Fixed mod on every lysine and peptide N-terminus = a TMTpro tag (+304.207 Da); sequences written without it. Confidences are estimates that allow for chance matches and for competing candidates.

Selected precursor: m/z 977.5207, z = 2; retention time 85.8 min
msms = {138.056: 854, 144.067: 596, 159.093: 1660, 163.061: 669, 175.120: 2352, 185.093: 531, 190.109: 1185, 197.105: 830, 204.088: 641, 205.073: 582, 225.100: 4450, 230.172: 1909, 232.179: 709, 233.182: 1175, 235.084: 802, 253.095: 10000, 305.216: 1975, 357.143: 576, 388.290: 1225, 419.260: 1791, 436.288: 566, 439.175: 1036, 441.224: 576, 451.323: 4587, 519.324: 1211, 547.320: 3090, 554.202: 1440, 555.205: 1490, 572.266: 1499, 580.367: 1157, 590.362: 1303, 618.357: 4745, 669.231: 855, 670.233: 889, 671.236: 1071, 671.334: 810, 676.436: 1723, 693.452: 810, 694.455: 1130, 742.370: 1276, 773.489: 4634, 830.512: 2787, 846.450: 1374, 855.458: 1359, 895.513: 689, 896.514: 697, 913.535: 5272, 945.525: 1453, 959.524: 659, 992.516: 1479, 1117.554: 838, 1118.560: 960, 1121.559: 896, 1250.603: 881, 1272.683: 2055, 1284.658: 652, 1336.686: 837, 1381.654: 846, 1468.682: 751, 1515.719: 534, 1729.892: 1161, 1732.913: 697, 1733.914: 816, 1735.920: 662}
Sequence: NQAPMM[Oxidation]MGPPQK, tentative; else NQAPMMM[Oxidation]GPPQK, tentative
The fragments leave the site open.
Source protein: Diacylglycerol kinase gamma (Dgkg, Q91WG7)
Location: 763-774
Explained peaks, taking the likeliest candidate: 451.323 y1+ | 676.436 y3+ | 773.489 y4+ | 830.512 y5+ | 1336.686 y9+ | 419.260 b1+ | 547.320 b2+ | 618.357 b3+ | 846.450 b5+ | 1272.683 y9-CH4SO+ | 1117.554 b8-CH4SO+ | 519.324 a2+ | 590.362 a3+ | 945.525 p-CH4SO++ | 305.216 tag ion | 1118.560 b8-CH4SO+ isotope

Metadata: The sample derives from Mus musculus. Conditions of this sample: run type: fraction series; material: hippocampus; fraction: 9. Enzymatic digestion was performed using trypsin. Acquired on Orbitrap Exploris 480 with HCD.